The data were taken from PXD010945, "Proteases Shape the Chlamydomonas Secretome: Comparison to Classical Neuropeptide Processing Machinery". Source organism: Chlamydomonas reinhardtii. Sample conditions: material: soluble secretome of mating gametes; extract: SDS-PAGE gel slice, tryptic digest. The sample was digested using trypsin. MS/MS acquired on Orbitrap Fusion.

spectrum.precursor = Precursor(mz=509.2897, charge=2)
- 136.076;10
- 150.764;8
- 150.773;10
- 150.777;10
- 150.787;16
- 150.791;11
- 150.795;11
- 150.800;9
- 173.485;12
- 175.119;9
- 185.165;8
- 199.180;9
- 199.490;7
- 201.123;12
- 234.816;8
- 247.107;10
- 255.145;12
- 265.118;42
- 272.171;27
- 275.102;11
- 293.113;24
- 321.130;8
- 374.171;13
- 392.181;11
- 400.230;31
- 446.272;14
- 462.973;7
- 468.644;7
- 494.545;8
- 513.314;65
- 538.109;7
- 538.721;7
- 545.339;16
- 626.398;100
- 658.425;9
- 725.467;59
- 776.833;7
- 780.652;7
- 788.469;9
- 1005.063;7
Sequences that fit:
1. EYVLLQPR | 99%
Monoisotopic mass: 1016.5655 Da
Cleavages seen: 6 of 7
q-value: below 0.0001
Protein: ARID domain-containing protein (CHLRE_12g508050v5, A0A2K3D2T6)
Residues: 559-566
Taxon: Chlamydomonas reinhardtii
Measured neutral mass: 1016.565 Da
Peak labels: 136.076 immonium Y, 175.119 y1, 255.145 y2-17, 265.118 a2, 272.171 y2, 275.102 b2-18, 293.113 b2, 374.171 b3-18, 392.181 b3, 400.230 y3, 513.314 y4, 626.398 y5, 725.467 y6